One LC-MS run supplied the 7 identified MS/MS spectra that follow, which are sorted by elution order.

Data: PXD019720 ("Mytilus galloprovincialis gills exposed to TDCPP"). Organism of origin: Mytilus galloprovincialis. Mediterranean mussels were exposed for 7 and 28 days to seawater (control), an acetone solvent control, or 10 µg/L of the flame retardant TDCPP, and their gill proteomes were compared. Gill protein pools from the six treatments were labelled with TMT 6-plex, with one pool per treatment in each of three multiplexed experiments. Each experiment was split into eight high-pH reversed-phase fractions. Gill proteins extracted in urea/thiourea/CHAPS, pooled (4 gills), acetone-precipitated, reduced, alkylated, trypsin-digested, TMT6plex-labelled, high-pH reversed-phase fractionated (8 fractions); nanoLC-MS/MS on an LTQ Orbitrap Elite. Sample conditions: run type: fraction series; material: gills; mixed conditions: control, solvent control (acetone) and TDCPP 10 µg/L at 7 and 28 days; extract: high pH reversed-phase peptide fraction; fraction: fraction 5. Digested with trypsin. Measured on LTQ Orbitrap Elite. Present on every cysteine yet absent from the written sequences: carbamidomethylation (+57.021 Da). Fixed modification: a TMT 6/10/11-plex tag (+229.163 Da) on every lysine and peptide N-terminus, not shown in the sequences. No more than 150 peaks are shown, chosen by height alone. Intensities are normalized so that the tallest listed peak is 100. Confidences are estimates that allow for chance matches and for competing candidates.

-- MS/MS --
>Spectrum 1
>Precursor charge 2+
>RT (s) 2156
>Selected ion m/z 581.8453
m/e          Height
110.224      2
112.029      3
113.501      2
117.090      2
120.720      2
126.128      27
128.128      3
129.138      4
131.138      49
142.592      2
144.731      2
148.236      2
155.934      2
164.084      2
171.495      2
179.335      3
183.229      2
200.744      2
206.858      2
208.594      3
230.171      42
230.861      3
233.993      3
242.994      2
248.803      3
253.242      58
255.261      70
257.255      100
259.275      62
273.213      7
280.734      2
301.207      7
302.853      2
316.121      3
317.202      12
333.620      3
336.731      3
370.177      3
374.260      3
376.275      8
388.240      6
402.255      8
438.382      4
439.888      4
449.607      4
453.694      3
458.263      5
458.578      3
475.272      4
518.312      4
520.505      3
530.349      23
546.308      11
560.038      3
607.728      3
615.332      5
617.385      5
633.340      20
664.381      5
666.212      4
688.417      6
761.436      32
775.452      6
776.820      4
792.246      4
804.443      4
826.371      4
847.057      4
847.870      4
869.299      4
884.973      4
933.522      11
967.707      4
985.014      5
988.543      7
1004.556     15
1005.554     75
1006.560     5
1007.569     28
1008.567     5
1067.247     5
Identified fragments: [(376.275, "y1 +K"), (530.349, "y3 +PG"), (617.385, "y4 +S"), (688.417, "y5 +A"), (775.452, "y6 +S"), (317.202, "b1 +S"), (388.240, "b2 +A"), (475.272, "b3 +S"), (546.308, "b4 +A"), (633.340, "b5 +S"), (615.332, "b5-18"), (518.312, "a4"), (230.171, "whole tag"), (126.128, "reporter"), (128.128, "reporter"), (129.138, "reporter"), (131.138, "reporter")]
ID: SASASPGK (90%)
PTMs: only the fixed ones | Monoisotopic mass: 1161.6759 Da | Matched intensity: 27% | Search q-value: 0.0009

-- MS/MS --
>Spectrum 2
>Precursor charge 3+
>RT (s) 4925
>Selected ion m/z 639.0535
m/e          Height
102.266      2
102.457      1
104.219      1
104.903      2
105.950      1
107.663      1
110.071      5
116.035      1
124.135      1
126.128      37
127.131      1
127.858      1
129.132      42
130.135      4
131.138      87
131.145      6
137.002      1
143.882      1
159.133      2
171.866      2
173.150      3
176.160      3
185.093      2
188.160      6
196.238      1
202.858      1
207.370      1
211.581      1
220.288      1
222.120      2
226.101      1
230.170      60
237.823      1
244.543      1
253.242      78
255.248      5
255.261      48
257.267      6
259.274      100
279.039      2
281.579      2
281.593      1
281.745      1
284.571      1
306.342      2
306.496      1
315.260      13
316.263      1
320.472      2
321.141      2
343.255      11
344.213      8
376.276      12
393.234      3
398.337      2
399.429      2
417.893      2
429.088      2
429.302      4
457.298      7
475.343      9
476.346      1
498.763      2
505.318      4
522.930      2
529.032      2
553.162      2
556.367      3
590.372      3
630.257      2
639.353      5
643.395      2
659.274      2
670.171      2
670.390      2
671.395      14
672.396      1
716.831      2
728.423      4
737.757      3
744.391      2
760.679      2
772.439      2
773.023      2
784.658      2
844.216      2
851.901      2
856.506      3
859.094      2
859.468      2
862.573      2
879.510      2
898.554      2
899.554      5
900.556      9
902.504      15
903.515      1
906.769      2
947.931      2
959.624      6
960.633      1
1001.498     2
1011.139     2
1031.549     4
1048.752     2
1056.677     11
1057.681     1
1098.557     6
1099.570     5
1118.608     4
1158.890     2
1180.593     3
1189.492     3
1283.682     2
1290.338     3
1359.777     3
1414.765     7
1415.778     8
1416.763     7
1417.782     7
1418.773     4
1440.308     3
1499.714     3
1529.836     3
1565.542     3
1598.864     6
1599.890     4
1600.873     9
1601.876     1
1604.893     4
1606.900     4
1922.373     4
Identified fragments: [(376.276, "y1 +K"), (505.318, "y2 +E"), (862.573, "y3 +K"), (959.624, "y4 +P"), (1056.677, "y5 +P"), (1359.777, "y8 +DTS"), (344.213, "b1 +N"), (457.298, "b2 +I"), (556.367, "b3 +V"), (671.395, "b4 +D"), (772.439, "b5 +T"), (859.468, "b6 +S"), (429.302, "a2"), (643.395, "a4"), (230.170, "whole tag"), (126.128, "reporter"), (127.131, "reporter"), (129.132, "reporter"), (130.135, "reporter"), (131.138, "reporter"), (131.145, "reporter"), (672.396, "b4 isotope"), (960.633, "y4 isotope"), (1057.681, "y5 isotope")]
ID: NIVDTSPPKEK (90%)
PTMs: only the fixed ones | Monoisotopic mass: 1914.1395 Da | Matched intensity: 37% | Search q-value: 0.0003

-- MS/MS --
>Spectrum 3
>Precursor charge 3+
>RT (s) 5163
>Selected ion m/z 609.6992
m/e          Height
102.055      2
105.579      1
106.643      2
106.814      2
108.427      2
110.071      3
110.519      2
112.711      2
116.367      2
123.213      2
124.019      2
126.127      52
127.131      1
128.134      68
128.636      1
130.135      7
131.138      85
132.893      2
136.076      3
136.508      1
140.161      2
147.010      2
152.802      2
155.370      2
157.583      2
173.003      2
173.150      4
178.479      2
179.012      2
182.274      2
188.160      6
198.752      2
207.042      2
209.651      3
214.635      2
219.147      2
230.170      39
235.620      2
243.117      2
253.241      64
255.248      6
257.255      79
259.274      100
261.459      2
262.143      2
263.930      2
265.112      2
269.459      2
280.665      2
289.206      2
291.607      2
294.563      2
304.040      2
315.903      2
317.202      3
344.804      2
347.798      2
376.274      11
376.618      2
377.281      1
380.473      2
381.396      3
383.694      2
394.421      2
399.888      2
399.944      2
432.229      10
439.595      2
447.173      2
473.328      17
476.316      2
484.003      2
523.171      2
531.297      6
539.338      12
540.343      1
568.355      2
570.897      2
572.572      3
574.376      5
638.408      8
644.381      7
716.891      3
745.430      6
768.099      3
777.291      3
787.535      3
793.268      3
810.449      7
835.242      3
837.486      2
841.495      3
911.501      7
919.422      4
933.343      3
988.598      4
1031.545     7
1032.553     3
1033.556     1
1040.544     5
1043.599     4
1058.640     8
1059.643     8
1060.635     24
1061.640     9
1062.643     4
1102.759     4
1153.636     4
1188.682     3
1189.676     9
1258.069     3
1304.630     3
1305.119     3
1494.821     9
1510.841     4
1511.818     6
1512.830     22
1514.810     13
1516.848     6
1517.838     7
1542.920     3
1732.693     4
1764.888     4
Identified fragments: [(376.274, "y1 +K"), (539.338, "y2 +Y"), (638.408, "y3 +V"), (810.449, "y5 +GD"), (911.501, "y6 +T"), (1040.544, "y7 +E"), (1153.636, "y8 +L"), (317.202, "b1 +S"), (787.535, "b3 +KL"), (1189.676, "b7"), (289.206, "a1"), (102.055, "imm E"), (136.076, "imm Y"), (230.170, "whole tag"), (126.127, "reporter"), (127.131, "reporter"), (128.134, "reporter"), (130.135, "reporter"), (131.138, "reporter"), (377.281, "y1 isotope"), (540.343, "y2 isotope")]
ID: SKLETGDVYK (90%)
PTMs: only the fixed ones | Monoisotopic mass: 1826.0758 Da | Matched intensity: 35% | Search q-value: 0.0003

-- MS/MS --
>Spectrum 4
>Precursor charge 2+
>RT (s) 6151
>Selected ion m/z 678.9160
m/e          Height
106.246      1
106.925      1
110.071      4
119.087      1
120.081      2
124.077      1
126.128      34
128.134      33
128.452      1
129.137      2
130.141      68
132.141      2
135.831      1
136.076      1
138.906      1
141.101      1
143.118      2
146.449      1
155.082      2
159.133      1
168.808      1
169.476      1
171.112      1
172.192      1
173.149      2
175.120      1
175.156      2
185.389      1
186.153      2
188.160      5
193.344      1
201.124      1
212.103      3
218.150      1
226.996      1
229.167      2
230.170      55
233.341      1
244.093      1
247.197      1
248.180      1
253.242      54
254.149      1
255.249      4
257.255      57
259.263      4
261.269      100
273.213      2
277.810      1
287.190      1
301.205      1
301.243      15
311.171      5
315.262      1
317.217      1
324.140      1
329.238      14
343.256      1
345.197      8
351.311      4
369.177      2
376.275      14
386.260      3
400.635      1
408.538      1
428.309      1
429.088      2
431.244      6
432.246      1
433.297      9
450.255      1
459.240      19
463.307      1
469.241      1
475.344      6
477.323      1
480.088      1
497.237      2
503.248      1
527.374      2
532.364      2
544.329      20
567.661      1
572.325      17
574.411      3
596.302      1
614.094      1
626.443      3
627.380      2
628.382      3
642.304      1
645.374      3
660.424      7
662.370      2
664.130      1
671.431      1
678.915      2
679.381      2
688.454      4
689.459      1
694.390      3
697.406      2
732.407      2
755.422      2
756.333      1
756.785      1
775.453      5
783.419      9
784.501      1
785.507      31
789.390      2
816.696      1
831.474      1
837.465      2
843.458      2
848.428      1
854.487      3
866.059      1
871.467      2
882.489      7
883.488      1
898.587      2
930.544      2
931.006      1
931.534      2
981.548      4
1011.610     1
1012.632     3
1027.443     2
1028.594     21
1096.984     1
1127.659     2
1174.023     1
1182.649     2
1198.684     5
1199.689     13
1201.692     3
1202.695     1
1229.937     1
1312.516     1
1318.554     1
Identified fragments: [(376.275, "y1 +K"), (433.297, "y2 +G"), (532.364, "y3 +V"), (660.424, "y5 +GA"), (775.453, "y6 +D"), (931.534, "y8 +GV"), (1028.594, "y9 +P"), (329.238, "b1 +V"), (697.406, "b5"), (981.548, "b9"), (301.243, "a1"), (678.915, "prec^2"), (230.170, "whole tag"), (126.128, "reporter"), (128.134, "reporter"), (129.137, "reporter"), (130.141, "reporter")]
ID: VPGVDGAVGK (90%)
PTMs: only the fixed ones | Monoisotopic mass: 1355.8178 Da | Matched intensity: 36% | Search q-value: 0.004

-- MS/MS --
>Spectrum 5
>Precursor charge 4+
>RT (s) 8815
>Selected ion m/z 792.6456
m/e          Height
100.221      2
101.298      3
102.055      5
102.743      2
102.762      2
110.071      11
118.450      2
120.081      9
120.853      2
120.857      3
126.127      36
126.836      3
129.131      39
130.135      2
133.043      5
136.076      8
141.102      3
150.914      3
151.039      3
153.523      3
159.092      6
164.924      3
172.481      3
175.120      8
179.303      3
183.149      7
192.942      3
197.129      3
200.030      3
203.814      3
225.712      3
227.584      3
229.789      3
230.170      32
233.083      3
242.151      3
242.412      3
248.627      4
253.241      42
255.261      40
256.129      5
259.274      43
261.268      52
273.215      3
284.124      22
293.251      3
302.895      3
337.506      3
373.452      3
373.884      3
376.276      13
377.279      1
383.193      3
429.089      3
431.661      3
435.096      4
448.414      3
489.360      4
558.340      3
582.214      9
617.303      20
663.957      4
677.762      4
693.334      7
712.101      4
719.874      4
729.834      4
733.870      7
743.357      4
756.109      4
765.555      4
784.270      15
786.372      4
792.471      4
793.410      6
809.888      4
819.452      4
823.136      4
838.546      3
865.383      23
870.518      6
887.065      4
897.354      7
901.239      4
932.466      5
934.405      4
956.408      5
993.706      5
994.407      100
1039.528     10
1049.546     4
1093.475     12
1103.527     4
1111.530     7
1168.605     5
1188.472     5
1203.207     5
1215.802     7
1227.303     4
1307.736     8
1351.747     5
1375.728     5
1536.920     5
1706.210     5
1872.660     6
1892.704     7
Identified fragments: [(175.120, "y1 +R"), (582.214, "y4 +CCS"), (784.270, "y6 +SD"), (897.354, "y7 +I"), (994.407, "y8 +P"), (1093.475, "y9 +V"), (733.870, "b8^2"), (284.124, "internal PGE"), (383.193, "internal PGEV"), (102.055, "imm E"), (133.043, "imm C(cam)"), (230.170, "whole tag"), (126.127, "reporter"), (129.131, "reporter"), (130.135, "reporter")]
ID: KCEEITSCLPGEVIVPISDCCSR (90%)
PTMs: only the fixed ones | Monoisotopic mass: 3166.5537 Da | Matched intensity: 34% | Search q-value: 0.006

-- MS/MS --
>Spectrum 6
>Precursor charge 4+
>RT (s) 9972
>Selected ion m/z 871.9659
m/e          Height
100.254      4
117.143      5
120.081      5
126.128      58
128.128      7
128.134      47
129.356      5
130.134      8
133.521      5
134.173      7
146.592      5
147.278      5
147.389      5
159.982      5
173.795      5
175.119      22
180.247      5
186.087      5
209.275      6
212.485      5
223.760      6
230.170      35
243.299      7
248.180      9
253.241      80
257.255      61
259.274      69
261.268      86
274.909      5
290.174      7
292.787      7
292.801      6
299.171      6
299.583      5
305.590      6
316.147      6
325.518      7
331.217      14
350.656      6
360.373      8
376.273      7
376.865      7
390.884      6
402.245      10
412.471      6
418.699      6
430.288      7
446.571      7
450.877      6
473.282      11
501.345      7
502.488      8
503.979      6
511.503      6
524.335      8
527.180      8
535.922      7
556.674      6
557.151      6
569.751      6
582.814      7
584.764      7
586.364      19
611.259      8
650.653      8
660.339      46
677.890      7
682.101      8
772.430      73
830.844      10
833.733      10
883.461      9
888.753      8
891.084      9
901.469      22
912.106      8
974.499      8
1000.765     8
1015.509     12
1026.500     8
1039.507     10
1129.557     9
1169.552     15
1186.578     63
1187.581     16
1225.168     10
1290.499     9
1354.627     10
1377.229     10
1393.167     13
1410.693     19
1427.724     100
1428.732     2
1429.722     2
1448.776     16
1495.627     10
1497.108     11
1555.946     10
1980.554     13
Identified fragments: [(175.119, "y1 +R"), (402.245, "y3 +NL"), (473.282, "y4 +A"), (586.364, "y5 +L"), (772.430, "y7 +GE"), (901.469, "y8 +E"), (1015.509, "y9 +N"), (1129.557, "y10 +N"), (1186.578, "y11 +G"), (1427.724, "y13 +QL"), (331.217, "b1 +T"), (430.288, "b2 +V"), (660.339, "b4 +DD"), (974.499, "b7 +LSN"), (883.461, "y8-18"), (1169.552, "y11-17"), (1410.693, "y13-17"), (299.171, "internal QLG"), (316.147, "internal DLS"), (230.170, "whole tag"), (126.128, "reporter"), (128.128, "reporter"), (128.134, "reporter"), (130.134, "reporter"), (1187.581, "y11 isotope"), (1428.732, "y13 isotope")]
ID: TVDDLSNKIDRLNDQLGNNEGELANLR (99%)
PTMs: only the fixed ones | Monoisotopic mass: 3483.8323 Da | Matched intensity: 45% | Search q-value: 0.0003

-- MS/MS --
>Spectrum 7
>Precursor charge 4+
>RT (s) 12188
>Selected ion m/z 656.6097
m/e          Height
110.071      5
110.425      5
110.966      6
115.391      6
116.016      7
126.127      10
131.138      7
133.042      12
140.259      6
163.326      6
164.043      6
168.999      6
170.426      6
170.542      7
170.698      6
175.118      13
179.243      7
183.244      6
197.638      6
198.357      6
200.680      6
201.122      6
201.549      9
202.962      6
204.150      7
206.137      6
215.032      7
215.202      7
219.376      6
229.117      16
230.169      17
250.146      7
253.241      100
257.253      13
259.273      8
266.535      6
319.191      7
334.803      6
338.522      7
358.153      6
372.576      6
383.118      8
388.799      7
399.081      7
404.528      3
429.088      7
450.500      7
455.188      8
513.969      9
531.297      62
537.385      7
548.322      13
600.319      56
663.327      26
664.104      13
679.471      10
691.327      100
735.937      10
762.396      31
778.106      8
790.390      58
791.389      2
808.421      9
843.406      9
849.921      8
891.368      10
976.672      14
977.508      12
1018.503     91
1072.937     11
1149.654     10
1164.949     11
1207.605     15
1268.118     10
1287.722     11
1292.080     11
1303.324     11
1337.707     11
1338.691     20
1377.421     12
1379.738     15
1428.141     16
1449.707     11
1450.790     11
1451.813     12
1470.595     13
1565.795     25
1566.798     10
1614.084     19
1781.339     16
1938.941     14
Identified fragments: [(175.118, "y1 +R"), (1149.654, "y7"), (1379.738, "y9 +TE"), (531.297, "b3 +ATE"), (691.327, "b4 +C"), (790.390, "b5 +V"), (1018.503, "b7 +LD"), (663.327, "a4"), (762.396, "a5"), (133.042, "imm C(cam)"), (230.169, "whole tag"), (126.127, "reporter"), (131.138, "reporter"), (791.389, "b5 isotope")]
ID: ATECVLDLLTEFNKVQER (90%)
PTMs: only the fixed ones | Monoisotopic mass: 2622.4093 Da | Matched intensity: 35% | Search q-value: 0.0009